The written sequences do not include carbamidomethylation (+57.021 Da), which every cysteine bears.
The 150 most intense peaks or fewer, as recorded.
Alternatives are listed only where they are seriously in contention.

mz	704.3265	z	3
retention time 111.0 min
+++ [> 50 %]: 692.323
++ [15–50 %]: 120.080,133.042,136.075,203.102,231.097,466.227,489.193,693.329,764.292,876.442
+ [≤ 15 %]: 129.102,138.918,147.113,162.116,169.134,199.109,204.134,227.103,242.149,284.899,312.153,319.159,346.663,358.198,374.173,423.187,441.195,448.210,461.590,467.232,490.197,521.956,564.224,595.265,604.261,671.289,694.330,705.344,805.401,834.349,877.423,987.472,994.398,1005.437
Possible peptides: {"TEPVDEYCIQALPEFDGK": "almost certain"}
Theoretical neutral mass: 2109.9565 Da
Share of listed intensity explained: 87%
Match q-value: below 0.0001
Taxon: Homo sapiens
Precursor neutral mass: 2109.958 Da
Specificity: one end was not made by the enzyme
Assignments:
y6+	692.323
y6+ isotope	693.329
a2+	203.102
y8+	876.442
int(PEFD)	489.193
C(cam) immonium	133.042
Y immonium	136.075
b2+	231.097
F immonium	120.080
int(PVDEYC)	764.292
y4+	466.227
int(PVDEY)	604.261
y7+	805.401
int(PVD)	312.153
y1-H2O+	129.102
y2+	204.134
y9-NH3+	987.472
b6+	671.289
int(EP)	227.103
int(EPVD)	441.195
b7+	834.349
b8+	994.398
int(PEF)	374.173
y6++	346.663
y1+	147.113
y3+	319.159
y6+ 2nd isotope	694.330
int(IQ)	242.149
y4+ isotope	467.232
int(PEFD) isotope	490.197
y5+	595.265
y4-H2O+	448.210

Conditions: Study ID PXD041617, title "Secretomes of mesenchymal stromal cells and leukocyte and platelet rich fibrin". The sample analysed here came from Homo sapiens. Sample details: material: L-PRF conditioned medium; extract: conditioned medium, 3 kDa ultrafiltration. Proteolytic enzyme: trypsin. Fragment spectra were generated by HCD and measured on LTQ Orbitrap Elite.